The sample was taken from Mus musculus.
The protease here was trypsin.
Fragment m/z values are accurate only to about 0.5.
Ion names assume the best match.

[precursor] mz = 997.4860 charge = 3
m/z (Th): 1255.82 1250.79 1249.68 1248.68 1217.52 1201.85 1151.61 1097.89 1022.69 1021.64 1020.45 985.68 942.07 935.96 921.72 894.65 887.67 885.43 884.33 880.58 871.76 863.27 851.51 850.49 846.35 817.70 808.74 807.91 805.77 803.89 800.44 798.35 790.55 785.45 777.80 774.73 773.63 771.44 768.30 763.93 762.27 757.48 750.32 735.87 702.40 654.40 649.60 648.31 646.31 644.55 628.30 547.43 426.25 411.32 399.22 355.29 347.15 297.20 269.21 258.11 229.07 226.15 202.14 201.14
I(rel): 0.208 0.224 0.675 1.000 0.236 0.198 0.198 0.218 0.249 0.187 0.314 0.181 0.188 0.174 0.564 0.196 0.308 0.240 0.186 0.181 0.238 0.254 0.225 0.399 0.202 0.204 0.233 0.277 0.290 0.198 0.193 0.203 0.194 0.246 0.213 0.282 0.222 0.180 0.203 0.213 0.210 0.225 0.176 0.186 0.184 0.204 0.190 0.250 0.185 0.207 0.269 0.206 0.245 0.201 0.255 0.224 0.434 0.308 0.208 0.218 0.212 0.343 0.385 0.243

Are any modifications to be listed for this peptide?
Yes, it bears carbamidomethylation on C9.

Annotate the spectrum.
  202.14 b3
  258.11 y2-H2O
  297.20 b4-H2O
  347.15 y3
  547.43 y5
  628.30 b7-H2O
  646.31 b7
  648.31 y6
  757.48 b15++
  803.89 y15++
  807.91 b16++
  850.49 y8
  851.51 y8 13C
  863.27 b9
  887.67 y17++
  921.72 y9
  1020.45 y10
  1021.64 y10 13C
  1151.61 y11
  1217.52 b12
  1248.68 y12
  1249.68 y12 13C

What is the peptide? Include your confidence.
GGSLESDGC(+57.02)PKEPAKTQPMVATTTTVAEK (prob. 99%)